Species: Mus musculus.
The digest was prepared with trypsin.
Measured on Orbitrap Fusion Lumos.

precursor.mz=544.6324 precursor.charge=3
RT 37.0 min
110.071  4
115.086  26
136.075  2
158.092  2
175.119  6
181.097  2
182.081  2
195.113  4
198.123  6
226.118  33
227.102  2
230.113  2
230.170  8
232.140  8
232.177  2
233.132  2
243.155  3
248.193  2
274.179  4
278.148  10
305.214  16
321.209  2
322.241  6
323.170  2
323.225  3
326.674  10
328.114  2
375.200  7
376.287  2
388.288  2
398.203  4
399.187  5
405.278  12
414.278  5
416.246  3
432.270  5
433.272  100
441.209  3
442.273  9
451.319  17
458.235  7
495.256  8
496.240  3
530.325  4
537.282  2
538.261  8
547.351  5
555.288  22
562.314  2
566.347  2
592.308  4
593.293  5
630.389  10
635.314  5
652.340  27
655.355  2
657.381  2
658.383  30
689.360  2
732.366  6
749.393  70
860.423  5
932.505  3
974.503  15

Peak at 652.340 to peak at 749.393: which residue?
The gap is 97.053, which matches proline (P), residue mass 97.053.

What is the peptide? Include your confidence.
  [+304.2071]-QPQPQPPPPEGR (99%)

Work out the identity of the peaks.
y1-17: 158.092
y1: 175.119
y3^2+: 181.097
internal PP: 195.113
internal PQ-28: 198.123
internal PQ: 226.118
internal PE: 227.102
y2: 232.140
y5^2+: 278.148
whole tag: 305.214
internal PQP: 323.170
y6^2+: 326.674
y7^2+: 375.200
a1: 405.278
b1: 433.272
y4-17: 441.209
y4: 458.235
b2: 530.325
y5-18: 537.282
y5-17: 538.261
y5: 555.288
a3: 630.389
y6-17: 635.314
y6: 652.340
b3: 658.383
y7-17: 732.366
y7: 749.393
y8-17: 860.423
y9: 974.503

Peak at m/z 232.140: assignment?
m/z 232.140 is y2: the last 2 residues (GR), charge 1+.

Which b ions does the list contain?
b1, b2 and b3.